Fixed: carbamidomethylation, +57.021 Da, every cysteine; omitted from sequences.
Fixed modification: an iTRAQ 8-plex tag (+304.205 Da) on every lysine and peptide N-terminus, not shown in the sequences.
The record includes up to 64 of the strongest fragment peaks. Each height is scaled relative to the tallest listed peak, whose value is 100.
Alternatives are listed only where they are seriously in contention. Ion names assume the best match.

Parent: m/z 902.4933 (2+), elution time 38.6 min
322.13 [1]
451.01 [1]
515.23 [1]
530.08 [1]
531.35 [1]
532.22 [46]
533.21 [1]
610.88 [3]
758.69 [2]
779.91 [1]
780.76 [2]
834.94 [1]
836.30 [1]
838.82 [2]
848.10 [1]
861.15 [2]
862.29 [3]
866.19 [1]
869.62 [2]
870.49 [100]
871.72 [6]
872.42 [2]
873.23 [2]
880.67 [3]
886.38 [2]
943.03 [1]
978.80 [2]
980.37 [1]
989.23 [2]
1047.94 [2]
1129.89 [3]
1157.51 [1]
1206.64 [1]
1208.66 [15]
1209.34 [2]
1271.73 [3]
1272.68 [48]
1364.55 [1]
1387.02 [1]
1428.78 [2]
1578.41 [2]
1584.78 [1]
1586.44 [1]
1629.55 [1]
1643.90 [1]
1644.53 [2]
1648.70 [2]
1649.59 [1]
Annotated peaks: y4 at 532.22, y11 at 1428.78, b8 at 1272.68, y4 M+1 at 533.21
Candidate: AFNM(+15.99)FILDPIFR
Match probability: 0.95
Chemical formula: C79[13C]7H130N19[15N]O20S; Monoisotopic mass: 1802.9696 Da; Protein: Elongation factor 2 (EFT1, P32324); Protein positions: 272-283; Organism: Saccharomyces cerevisiae; Measured neutral mass: 1802.972 Da; Residues the ladder does not order: F2-D8, P9-R12

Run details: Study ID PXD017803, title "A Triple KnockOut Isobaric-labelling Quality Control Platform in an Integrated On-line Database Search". Sample species: Saccharomyces cerevisiae. The digesting enzyme was trypsin. Fragmented by CID. The fragment scans are low resolution (about ±0.5 m/z).